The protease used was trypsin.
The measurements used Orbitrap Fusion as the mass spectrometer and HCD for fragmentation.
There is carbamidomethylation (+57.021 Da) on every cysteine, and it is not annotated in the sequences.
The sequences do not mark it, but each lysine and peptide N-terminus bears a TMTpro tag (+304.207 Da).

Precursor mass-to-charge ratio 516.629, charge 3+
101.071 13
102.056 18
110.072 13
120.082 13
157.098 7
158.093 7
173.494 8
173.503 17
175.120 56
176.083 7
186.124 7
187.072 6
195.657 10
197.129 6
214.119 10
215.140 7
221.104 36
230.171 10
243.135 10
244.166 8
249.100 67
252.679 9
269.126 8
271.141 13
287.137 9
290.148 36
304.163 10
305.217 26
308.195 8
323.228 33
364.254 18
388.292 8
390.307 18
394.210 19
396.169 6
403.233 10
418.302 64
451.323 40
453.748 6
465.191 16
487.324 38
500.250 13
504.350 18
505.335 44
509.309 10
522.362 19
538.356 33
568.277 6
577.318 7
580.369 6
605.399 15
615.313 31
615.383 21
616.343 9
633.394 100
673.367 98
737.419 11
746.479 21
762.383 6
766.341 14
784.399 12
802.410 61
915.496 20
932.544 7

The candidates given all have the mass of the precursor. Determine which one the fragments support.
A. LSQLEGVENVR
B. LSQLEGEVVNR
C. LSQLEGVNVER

C, that is, LSQLEGVNVER. b and y ions with a match: 10 for A, 10 for B and 12 for C.

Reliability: firm, 99%
Marked peaks:
- 175.12: y1
- 304.16: y2
- 403.23: y3
- 616.34: y5
- 673.37: y6
- 802.41: y7
- 915.50: y8
- 418.30: b1
- 505.34: b2
- 633.39: b3
- 746.48: b4
- 932.54: b6
- 158.09: y1-NH3
- 287.14: y2-NH3
- 500.25: y4-NH3
- 784.40: y7-H2O
- 487.32: b2-H2O
- 615.38: b3-H2O
- 390.31: a1
- 605.40: a3
- 157.10: internal-GV
- 186.12: internal-VN-CO
- 187.07: internal-EG
- 214.12: internal-VN
- 215.14: internal-LE-CO
- 243.14: internal-LE
- 271.14: internal-GVN
- 101.07: immonium Q
- 102.06: immonium E
- 305.22: whole tag